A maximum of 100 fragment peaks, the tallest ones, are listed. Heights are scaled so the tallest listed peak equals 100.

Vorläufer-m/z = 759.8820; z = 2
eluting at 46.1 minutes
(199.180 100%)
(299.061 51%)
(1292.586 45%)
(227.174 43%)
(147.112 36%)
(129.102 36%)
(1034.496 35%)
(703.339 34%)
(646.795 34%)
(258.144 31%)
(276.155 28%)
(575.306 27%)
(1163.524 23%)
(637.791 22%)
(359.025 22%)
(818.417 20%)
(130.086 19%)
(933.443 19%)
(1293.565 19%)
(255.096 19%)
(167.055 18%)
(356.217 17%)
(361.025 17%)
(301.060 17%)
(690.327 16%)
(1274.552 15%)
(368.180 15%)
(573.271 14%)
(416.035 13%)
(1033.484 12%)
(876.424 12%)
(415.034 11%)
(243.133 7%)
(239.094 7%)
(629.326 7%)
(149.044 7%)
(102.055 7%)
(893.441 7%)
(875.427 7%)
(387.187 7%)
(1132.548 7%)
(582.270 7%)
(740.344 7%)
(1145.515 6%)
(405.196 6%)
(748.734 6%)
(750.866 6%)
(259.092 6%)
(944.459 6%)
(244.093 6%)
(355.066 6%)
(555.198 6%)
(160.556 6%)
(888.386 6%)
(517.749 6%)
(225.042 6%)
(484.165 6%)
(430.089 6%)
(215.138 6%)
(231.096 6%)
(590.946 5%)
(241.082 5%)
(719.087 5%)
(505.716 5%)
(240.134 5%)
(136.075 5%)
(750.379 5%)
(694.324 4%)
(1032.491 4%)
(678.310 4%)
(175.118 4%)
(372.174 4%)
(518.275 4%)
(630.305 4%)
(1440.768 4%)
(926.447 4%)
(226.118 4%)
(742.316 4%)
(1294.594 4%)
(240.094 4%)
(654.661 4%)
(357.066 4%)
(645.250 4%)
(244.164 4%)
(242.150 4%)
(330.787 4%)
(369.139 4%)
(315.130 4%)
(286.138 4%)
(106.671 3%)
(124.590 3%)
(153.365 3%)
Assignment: LLEETDKDGLEEK - firm
Modifications: none | Elemental formula: C64H107N15O27 | Theoretical neutral mass: 1517.7461 Da | Mass error: +2.2 ppm | Matched intensity: 63% | Backbone bonds with an ion: 12 of 12 | Taxon: Homo sapiens
Interpreted peaks:
y1: 147.11
y2: 276.16
y3: 405.20
y4: 518.28
y5: 575.31
y6: 690.33
y7: 818.42
y8: 933.44
y9: 1034.50
y9^2: 517.75
y10: 1163.52
y10^2: 582.27
y11: 1292.59
y11^2: 646.80
y12^2: 703.34
b2: 227.17
b3: 356.22
b8: 944.46
y1-H2O: 129.10
y1-NH3: 130.09
y2-H2O: 258.14
y3-H2O: 387.19
y10-H2O: 1145.52
y10-H2O^2: 573.27
y11-H2O: 1274.55
y11-H2O^2: 637.79
y12-H2O^2: 694.32
b8-H2O: 926.45
b12-NH3^2: 678.31
a2: 199.18
precursor-H2O^2: 750.87
int(LE-CO): 215.14
int(ET): 231.10
int(EE-H2O): 241.08
int(LE): 243.13
int(EE): 259.09
int(DGL): 286.14
int(LEE): 372.17
imm E: 102.06

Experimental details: The sample was sourced from Homo sapiens. Sample conditions: material: ejaculated spermatozoa. Protease for the digest: trypsin. Peptides were fragmented with HCD.